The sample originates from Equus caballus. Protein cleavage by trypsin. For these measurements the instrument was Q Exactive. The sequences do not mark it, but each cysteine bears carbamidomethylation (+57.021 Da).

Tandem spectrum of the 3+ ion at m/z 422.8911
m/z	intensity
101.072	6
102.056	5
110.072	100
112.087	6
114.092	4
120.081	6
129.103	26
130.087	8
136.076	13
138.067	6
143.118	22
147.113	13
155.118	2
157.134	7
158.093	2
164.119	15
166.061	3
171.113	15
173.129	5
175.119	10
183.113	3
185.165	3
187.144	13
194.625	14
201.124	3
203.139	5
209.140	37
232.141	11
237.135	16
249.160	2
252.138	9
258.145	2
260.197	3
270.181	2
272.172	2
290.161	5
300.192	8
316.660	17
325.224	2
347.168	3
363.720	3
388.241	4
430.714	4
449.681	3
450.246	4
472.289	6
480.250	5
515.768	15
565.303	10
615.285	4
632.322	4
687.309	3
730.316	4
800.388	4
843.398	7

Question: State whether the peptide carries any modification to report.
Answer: Negative.

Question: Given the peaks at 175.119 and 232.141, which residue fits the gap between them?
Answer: Gap: 57.022 | Match: glycine (G) | Residue mass: 57.021

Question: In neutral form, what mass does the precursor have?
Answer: First m/z − 1.00728, then × 3: 1265.651 Da.

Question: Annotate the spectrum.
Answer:
Imm-E 102.056
Imm-H 110.072
Imm-R-NH3 112.087
int VA-CO 143.118
y1-NH3+ 158.093
int VA 171.113
y1+ 175.119
y3++ 194.625
a2+ 209.140
y2+ 232.141
b2+ 237.135
y4++ 252.138
int VAV 270.181
b3-H2O+ 290.161
y5++ 316.660
y3+ 388.241
y7++ 430.714
y8++ 480.250
y9++ 515.768
y10++ 565.303
y5-NH3+ 615.285
y6-NH3+ 730.316
y7-NH3+ 843.398

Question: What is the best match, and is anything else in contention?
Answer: HVAVLDEDRGR (confident)

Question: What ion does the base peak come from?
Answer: m/z 110.072 is assigned as Imm-H, that is, the immonium ion of histidine.

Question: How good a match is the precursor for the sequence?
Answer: A theoretical m/z of 422.8898 puts the error at +3.0 ppm.

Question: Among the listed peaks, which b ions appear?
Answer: b2.

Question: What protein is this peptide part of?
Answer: Hexokinase-3 (HK3, F6Z3G9), residues 257 to 267.